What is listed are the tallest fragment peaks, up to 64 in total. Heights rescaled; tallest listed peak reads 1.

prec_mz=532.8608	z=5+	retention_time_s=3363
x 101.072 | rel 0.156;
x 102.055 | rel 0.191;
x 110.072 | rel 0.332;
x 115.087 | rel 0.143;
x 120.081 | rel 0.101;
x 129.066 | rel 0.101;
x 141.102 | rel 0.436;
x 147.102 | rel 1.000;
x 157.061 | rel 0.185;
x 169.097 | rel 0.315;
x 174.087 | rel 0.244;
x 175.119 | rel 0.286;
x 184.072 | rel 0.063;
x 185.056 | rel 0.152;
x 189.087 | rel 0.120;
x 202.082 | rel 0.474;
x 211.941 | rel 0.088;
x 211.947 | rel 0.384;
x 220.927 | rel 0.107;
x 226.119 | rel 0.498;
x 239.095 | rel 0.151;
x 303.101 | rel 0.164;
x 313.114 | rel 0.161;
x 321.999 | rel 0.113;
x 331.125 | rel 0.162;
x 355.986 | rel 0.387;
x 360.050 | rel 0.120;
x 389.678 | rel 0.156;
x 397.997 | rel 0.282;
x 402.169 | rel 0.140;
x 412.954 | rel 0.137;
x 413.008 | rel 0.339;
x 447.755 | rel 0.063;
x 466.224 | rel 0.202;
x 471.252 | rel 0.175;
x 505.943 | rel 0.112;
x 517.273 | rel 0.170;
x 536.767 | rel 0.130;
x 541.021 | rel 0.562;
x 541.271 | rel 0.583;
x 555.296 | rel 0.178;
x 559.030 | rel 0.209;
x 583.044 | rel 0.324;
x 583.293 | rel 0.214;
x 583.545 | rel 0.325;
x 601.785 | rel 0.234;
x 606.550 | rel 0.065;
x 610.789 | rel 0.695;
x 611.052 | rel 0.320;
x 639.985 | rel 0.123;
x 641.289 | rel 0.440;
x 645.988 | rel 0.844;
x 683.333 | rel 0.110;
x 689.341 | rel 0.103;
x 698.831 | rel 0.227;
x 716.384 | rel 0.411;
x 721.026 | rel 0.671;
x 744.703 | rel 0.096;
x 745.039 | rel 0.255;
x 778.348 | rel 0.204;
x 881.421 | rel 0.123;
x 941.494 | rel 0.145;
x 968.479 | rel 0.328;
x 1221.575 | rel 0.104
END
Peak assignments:
m/z 175.119: y1
m/z 641.289: y5
m/z 778.348: y6
m/z 389.678: y6++
m/z 610.789: y10++
m/z 968.479: y16++
m/z 645.988: y16+++
m/z 721.026: y18+++
m/z 744.703: y19+++
m/z 202.082: b2
m/z 331.125: b3
m/z 601.785: y10-H2O++
m/z 184.072: b2-H2O
m/z 185.056: b2-NH3
m/z 313.114: b3-H2O
m/z 174.087: a2
m/z 716.384: PHRPLD internal
m/z 101.072: immonium Q
m/z 102.055: immonium E
m/z 110.072: immonium H
m/z 745.039: y19+++ isotope
Top candidate: NSEPAPQPHRPLDPLTMHSTYDR as its M+1 isotope (confidence 0.90)
Mods: none
Chemical formula: C114H175N35O37S
Monoisotopic mass: 2658.2609 Da
Share of listed intensity explained: 40%
Protein match: E3 SUMO-protein ligase PIAS4 (PIAS4, Q8N2W9)
Protein's organism: Homo sapiens
Observed mass: 2659.268 Da (M+1 peak)
Residues the ladder does not order: N1-S2, P6-Q7, P8-D13, P14-M17, S19-D22

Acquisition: Organism of origin: Homo sapiens. Digestion of the proteins employed trypsin. Precursor fragmentation: HCD.